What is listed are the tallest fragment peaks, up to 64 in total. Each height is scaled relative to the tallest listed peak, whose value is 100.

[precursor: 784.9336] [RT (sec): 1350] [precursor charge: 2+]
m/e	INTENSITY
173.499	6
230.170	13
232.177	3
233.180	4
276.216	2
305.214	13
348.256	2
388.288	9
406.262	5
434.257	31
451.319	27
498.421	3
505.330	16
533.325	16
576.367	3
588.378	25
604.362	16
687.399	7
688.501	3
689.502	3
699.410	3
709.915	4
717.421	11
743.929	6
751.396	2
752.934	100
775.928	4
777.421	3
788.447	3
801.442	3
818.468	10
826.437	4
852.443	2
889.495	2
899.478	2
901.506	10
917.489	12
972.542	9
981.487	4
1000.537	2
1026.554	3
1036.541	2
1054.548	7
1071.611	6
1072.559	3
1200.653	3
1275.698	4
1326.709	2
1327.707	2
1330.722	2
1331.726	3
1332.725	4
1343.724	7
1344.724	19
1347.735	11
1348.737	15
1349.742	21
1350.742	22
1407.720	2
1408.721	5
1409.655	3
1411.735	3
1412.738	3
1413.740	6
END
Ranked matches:
* [+304.2071]-EVAM[+15.9949]TEHK[+304.2071] | near certain, 99%
PTMs: a TMTpro tag on the N-terminus, oxidation on M4 and a TMTpro tag on K8 | Molecular formula: C55[13C]14H115N13[15N]4O21S | Theoretical neutral mass: 1567.8525 Da | Precursor error: +0.1 ppm | Protein match: Sodium/potassium-transporting ATPase subunit alpha-3 (Atp1a3, P06687) | Neutral mass: 1567.853 Da
Peak labels:
intact tag	305.21
a1	406.26
b1	434.26
y1	451.32
a2	505.33
b2	533.33
a3	576.37
y2	588.38
b3	604.36
b4-CH4SO	687.40
y3-H2O	699.41
y3	717.42
b4	751.40
parent-CH4SO^2	752.93
parent-H2O^2	775.93
b5-CH4SO	788.45
y4-NH3	801.44
y4	818.47
b5	852.44
y5-CH4SO	901.51
b6-CH4SO	917.49
y6-CH4SO	972.54
b6	981.49
y6	1036.54
b7-CH4SO	1054.55
y7-CH4SO	1071.61

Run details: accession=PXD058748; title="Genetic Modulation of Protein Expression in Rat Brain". In terms of species, the sample is from Rattus norvegicus. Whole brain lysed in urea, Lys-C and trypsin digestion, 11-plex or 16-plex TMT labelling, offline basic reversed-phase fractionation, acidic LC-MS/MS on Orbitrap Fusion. The sample: material: whole brain. Proteolysis was carried out with trypsin. Note that the data were acquired on Orbitrap Fusion with HCD fragmentation.